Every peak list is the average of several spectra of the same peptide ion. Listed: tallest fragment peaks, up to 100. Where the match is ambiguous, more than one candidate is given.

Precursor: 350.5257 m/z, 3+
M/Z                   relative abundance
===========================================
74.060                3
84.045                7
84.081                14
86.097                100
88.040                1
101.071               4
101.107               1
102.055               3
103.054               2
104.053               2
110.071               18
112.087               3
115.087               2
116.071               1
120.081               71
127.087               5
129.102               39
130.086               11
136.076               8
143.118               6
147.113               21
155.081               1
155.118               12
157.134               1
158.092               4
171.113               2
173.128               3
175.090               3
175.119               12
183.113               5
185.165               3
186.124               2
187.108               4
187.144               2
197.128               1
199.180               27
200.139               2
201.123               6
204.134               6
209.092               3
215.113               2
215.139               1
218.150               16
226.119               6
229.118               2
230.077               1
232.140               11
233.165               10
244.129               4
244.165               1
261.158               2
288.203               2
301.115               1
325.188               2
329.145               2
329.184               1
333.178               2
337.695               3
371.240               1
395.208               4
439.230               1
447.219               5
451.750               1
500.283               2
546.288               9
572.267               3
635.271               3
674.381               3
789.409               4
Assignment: FIDKVNDAK (confidence 99%)
Modifications: none
Molecular formula: C47H76N12O15
Calculated mass: 1048.5553 Da
Intensity explained: 65%
Source protein: Putative glucose-6-phosphate 1-epimerase (yeaD, P39173)
Residues: 184-192
Stretches of unproven order: none
Interpreted peaks:
- y1, 147.113
- y1 2+, 74.060
- y2, 218.150
- y3, 333.178
- y4, 447.219
- y5, 546.288
- y6, 674.381
- y6 2+, 337.695
- y7, 789.409
- y7 2+, 395.208
- y8 2+, 451.750
- b2, 261.158
- y1-H2O, 129.102
- y1-NH3, 130.086
- y2-H2O, 200.139
- y2-NH3, 201.123
- y6-NH3 2+, 329.184
- b4-NH3 2+, 244.129
- a2, 233.165
- ID internal, 229.118
- ND internal, 230.077
- NDA internal, 301.115
- VND internal, 329.145
- imm K-NH3, 84.081
- imm L/I, 86.097
- imm D, 88.040
- imm K, 101.107
- imm F, 120.081

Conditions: Taxon: Escherichia coli. The fragmentation method was HCD.